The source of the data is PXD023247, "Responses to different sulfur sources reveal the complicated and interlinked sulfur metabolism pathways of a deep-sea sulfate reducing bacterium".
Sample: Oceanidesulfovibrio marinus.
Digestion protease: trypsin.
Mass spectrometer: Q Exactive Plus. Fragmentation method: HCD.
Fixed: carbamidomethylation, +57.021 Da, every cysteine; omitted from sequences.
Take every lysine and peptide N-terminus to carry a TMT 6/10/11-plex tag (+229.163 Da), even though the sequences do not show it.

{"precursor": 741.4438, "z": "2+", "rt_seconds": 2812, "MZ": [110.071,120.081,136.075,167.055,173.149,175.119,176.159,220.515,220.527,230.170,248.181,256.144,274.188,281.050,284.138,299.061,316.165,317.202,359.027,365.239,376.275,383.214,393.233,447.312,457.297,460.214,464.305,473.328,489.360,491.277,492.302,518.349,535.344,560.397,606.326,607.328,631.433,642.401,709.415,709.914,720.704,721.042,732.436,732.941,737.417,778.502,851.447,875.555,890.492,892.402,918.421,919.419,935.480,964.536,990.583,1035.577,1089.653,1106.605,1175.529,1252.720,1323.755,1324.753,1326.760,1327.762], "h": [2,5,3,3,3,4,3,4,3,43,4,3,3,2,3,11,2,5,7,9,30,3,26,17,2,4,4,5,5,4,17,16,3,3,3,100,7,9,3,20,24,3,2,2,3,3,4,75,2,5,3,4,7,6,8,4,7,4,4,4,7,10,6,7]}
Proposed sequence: YVDPFLAAK, probability 99%
Elemental formula: C66[13C]8H114N12[15N]2O17; Calculated monoisotopic mass: 1480.8695 Da; Error: +2.4 ppm; Explained intensity: 64%; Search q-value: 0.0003; Protein match: Serine/threonine protein kinase (E8L03_11370, A0ABX6NGU4); Position in protein: 105-113; Species: Oceanidesulfovibrio marinus; Residues whose order the peaks leave open: none
Fragment ions: 120.081 [immonium F], 136.075 [immonium Y], 230.170 [whole tag], 365.239 [a1], 376.275 [y1], 393.233 [b1], 447.312 [y2], 464.305 [a2], 492.302 [b2], 518.349 [y3], 607.328 [b3], 631.433 [y4], 732.436 [p-18^2], 732.941 [p-18^2 isotope], 778.502 [y5], 851.447 [b5], 875.555 [y6], 964.536 [b6], 990.583 [y7], 1035.577 [b7], 1089.653 [y8], 1106.605 [b8]